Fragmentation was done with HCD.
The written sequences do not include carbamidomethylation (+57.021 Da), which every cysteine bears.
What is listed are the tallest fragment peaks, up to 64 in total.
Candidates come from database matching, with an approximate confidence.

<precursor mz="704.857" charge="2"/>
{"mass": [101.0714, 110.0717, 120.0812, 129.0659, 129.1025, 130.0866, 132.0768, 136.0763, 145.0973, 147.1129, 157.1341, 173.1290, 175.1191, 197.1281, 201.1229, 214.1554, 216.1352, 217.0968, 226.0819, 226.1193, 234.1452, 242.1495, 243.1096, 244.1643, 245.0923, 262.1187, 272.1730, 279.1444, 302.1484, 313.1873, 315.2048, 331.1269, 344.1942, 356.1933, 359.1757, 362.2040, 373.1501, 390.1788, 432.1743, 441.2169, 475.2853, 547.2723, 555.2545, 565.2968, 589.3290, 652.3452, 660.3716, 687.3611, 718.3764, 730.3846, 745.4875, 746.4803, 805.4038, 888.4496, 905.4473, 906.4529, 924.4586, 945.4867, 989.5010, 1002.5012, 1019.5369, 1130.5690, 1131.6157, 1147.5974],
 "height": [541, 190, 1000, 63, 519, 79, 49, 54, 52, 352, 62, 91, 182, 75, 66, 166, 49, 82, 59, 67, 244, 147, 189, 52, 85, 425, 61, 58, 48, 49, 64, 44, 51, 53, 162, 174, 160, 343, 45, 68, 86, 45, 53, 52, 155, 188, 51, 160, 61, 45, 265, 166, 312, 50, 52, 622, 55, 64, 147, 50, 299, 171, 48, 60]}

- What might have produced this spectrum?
  FNQLTSENLQSK
Match confidence: 99%
Could also be: none

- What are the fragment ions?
  120.0812 immonium F, 906.4529 y8, 101.0714 immonium Q, 129.1025 y1-H2O, 262.1187 b2, 147.1129 y1, 390.1788 b3, 805.4038 y7, 1019.5369 y9, 234.1452 y2, 243.1096 int NQ, 362.2040 y3, 1130.5690 y10-NH3, 214.1554 int QL-CO, 373.1501 b3-NH3, 589.3290 y5, 242.1495 int QL, 475.2853 y4, 245.0923 b2-NH3, 130.0866 y1-NH3, 718.3764 y6, 1147.5974 y10, 356.1933 int NQL, 565.2968 y10-H2O^2+, 344.1942 y3-H2O, 888.4496 y8-H2O, 216.1352 y2-H2O, 432.1743 int TSEN, 331.1269 int SEN

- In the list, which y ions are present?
  y1, y2, y3, y4, y5, y6, y7, y8, y9 and y10.

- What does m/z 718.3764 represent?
  The peak at m/z 718.3764 belongs to y6, i.e. the last 6 residues (ENLQSK), charge 1+.